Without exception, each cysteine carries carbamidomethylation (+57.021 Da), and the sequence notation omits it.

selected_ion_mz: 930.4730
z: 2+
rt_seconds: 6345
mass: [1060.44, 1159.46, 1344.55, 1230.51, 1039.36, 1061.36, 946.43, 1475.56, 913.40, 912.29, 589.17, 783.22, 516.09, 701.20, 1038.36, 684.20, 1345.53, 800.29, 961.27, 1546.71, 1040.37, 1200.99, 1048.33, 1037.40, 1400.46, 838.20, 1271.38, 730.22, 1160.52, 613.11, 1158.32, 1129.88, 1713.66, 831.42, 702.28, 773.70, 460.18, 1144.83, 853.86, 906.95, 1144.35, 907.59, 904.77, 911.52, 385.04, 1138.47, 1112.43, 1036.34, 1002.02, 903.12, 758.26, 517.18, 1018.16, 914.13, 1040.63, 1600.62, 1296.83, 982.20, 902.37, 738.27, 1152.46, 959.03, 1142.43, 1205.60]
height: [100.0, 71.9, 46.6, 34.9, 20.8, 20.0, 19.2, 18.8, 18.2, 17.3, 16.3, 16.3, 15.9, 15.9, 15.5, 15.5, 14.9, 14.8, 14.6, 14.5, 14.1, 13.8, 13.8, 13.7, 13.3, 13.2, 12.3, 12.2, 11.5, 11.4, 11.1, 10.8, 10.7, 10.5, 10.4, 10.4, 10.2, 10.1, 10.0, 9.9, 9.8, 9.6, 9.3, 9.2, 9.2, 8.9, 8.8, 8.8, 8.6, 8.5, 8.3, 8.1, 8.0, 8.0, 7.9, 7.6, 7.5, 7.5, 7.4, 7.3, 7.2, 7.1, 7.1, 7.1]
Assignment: ALEAMNAVNDEIESLIK, very strong
Elemental formula: C79H134N20O29S
Calculated monoisotopic mass: 1858.9346 Da
Error: -1.7 ppm
Matched intensity: 63%
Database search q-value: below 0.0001
Peak identities:
b4+	385.04
y4+	460.18
b5+	516.09
y5+	589.17
b6-NH3+	613.11
b7-NH3+	684.20
b7+	701.20
y6+	702.28
y13++	738.27
y14++	773.70
b8-NH3+	783.22
b8+	800.29
y7+	831.42
y15++	838.20
b9+	914.13
y8+	946.43
y9+	1060.44
y9+ iso1	1061.36
y10-NH3+	1142.43
b11+	1158.32
y10+	1159.46
y10+ iso1	1160.52
y11+	1230.51
b12+	1271.38
y12+	1344.55
y12+ iso1	1345.53
b13+	1400.46
y13+	1475.56
y14+	1546.71
b15+	1600.62
b16+	1713.66

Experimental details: The biological material was derived from Rhizobium cf. leguminosarum. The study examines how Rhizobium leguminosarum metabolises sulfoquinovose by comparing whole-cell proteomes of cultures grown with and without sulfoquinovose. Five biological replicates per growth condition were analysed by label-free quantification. The sample: material: whole cell lysate; treatment: sulfoquinovose. Enzyme used for proteolysis: trypsin. Fragmentation: CID; instrument: LTQ Orbitrap Elite. Fragment tolerance: 0.5 m/z.